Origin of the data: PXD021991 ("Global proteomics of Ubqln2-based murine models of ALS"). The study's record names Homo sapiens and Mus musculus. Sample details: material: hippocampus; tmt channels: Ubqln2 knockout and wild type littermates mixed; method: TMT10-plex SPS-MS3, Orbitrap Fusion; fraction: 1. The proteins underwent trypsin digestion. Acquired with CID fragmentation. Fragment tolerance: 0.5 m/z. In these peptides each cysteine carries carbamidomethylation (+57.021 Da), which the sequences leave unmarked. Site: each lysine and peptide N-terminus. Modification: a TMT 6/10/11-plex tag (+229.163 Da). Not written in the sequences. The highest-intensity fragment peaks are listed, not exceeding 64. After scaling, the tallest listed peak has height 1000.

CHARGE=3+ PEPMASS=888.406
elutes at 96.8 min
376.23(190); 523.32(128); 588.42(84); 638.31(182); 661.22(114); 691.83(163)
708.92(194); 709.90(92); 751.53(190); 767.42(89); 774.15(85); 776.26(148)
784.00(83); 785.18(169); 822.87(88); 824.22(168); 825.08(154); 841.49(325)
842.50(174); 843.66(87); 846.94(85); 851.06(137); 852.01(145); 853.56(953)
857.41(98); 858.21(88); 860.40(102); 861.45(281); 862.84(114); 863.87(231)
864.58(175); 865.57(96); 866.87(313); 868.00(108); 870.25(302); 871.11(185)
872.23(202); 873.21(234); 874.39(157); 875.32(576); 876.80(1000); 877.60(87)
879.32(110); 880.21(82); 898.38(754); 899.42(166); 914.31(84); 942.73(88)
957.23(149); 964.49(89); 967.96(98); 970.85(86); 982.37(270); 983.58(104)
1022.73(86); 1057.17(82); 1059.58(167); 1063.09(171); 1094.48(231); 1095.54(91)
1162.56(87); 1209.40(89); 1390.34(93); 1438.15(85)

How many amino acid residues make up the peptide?
It contains 19 residues.

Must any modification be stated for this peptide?
Yes. The peptide carries the following: oxidation on M18.

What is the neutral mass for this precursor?
In daltons, 2662.196, from (m/z − 1.00728) × 3.

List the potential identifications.
MNEFFPVDDNNEGTDADM(ox)K (almost certain, 99%)

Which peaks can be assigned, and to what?
376.23 (y1), 523.32 (y2), 638.31 (y3), 785.18 (y12++), 824.22 (y5), 841.49 (b12++), 870.25 (b13++), 898.38 (b5), 899.42 (b5 iso1), 982.37 (y7), 1094.48 (b7), 1095.54 (b7 iso1)